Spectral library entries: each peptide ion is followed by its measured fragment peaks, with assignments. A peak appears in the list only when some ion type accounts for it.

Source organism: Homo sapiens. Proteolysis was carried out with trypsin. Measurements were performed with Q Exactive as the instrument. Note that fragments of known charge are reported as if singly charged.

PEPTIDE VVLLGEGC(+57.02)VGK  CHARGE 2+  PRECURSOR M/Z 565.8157
129.10 459 y1-H2O | 130.09 206 y1-NH3 | 147.11 314 y1 | 171.15 999 a2 | 199.15 825 b2 | 204.14 187 y2 | 303.21 156 y3 | 312.23 176 b3 |
463.24 76 y4 | 520.26 226 y5 | 706.32 679 y7 | 819.41 387 y8 | 932.49 263 y9
Assignment confidence: confident

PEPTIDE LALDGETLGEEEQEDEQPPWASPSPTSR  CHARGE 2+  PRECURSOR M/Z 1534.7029
175.12 31 y1 | 185.13 27 b2 | 187.07 13 internal-GE | 262.15 14 y2 | 270.11 12 internal-GET-H2O | 288.12 11 internal-GET | 298.21 11 b3 | 302.10 16 internal-DGE |
373.14 12 internal-QED | 401.21 11 internal-GETL | 413.24 16 b4 | 415.18 12 internal-LDGE | 443.23 14 y4-NH3 | 452.23 11 internal-PPWA | 460.26 79 y4 | 539.26 20 internal-PPWAS |
547.29 12 y5 | 581.30 11 b6-H2O | 599.31 11 b6 | 644.34 279 y6 | 682.35 61 b7-H2O | 700.36 51 b7 | 714.34 20 y7-NH3 | 731.37 368 y7 |
795.43 10 b8-H2O | 802.41 142 y8 | 988.49 21 y9 | 1085.55 114 y10 | 1128.56 12 b11 | 1164.58 122 y11-H2O | 1182.60 999 y11 | 1310.67 49 y12 |
1421.69 14 y13-H2O | 1439.71 88 y13 | 1554.72 71 y14 | 1683.76 61 y15 | 1793.82 25 y16-H2O | 1811.84 47 y16 | 1922.87 10 y17-H2O | 1940.87 56 y17 |
2198.96 29 y19 | 2237.99 16 y20-H2O | 2470.12 17 y22
Assignment confidence: confident

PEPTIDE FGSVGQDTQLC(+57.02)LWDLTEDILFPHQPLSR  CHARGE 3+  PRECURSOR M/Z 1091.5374
120.08 136 F immonium | 133.04 31 C(cam) immonium | 159.09 115 W immonium | 175.12 92 y1 | 186.09 28 internal-GQ | 201.12 43 internal-LS | 205.10 83 b2 | 215.14 27 internal-LT |
230.12 42 internal-TQ | 235.12 59 internal-PH | 242.15 37 internal-QL | 274.12 187 b3-H2O | 292.13 101 b3 | 302.12 30 internal-WD | 346.13 36 internal-TED | 415.20 37 internal-LWD |
459.21 56 internal-DLTE | 472.29 243 y4 | 575.24 38 internal-C(+57.02)LWD | 600.35 87 y5 | 737.41 124 y6 | 817.43 32 y7-NH3 | 834.46 999 y7 | 981.53 395 y8 |
1094.62 240 y9 | 1207.71 111 y10 | 1322.74 69 y11 | 1451.77 87 y12 | 1552.82 174 y13 | 1665.90 77 y14 | 1780.93 78 y15 | 1967.01 74 y16
Assignment confidence: confident